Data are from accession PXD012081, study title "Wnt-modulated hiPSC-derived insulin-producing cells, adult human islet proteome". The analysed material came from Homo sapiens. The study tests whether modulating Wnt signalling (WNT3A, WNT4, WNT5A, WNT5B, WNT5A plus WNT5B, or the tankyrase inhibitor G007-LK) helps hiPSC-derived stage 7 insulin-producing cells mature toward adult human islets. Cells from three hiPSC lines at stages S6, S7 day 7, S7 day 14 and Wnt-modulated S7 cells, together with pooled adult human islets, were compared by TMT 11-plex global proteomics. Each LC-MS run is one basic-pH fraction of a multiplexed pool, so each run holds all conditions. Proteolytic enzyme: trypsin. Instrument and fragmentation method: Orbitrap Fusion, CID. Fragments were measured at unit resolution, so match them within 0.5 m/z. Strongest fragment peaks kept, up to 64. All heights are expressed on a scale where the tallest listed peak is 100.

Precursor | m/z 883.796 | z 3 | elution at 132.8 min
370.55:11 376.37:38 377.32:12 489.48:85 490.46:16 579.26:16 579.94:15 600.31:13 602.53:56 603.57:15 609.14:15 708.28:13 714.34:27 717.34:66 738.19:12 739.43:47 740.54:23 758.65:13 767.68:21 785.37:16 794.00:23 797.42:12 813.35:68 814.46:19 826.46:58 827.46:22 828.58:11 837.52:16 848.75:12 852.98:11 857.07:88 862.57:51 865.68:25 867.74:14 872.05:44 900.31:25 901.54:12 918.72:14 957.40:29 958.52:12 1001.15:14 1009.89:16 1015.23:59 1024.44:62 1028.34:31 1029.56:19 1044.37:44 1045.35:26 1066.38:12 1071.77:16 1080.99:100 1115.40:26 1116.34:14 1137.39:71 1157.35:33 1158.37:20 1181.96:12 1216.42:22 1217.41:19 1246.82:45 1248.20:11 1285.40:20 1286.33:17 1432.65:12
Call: (tmt)-GPSENVSQEQFTASMSHLLK(tmt) selected as M+1
Match probability: 30%
Alternative assignments: (tmt)-GPSENVSQ(deam)EQFTASMSHLLK(tmt) - 25%; (tmt)-GPSENVSQEQ(deam)FTASMSHLLK(tmt) - 15%; (tmt)-GPSEN(deam)VSQEQFTASMSHLLK(tmt) - 10%; something unlisted - 20%
Measured neutral mass: 2648.366 Da (M+1 peak)
Identified fragments for the leading candidate: 376.37 [y1], 377.32 [y1 isotope], 489.48 [y2], 490.46 [y2 isotope], 600.31 [b4], 602.53 [y3], 603.57 [y3 isotope], 714.34 [b5], 717.34 [b11²⁺], 739.43 [y4], 740.54 [y4 isotope], 767.68 [b12²⁺], 785.37 [a6], 794.00 [b13-H2O²⁺], 813.35 [b6], 814.46 [b6 isotope], 826.46 [y5], 827.46 [y5 isotope], 837.52 [b14-H2O²⁺], 900.31 [b7], 918.72 [y14²⁺], 957.40 [y6], 958.52 [y6 isotope], 1024.44 [b17²⁺], 1028.34 [b8], 1044.37 [y7], 1045.35 [y7 isotope], 1115.40 [y8], 1116.34 [y8 isotope], 1137.39 [b19²⁺], 1157.35 [b9], 1158.37 [b9 isotope], 1181.96 [y19²⁺], 1216.42 [y9], 1217.41 [y9 isotope], 1285.40 [b10], 1286.33 [b10 isotope], 1432.65 [b11]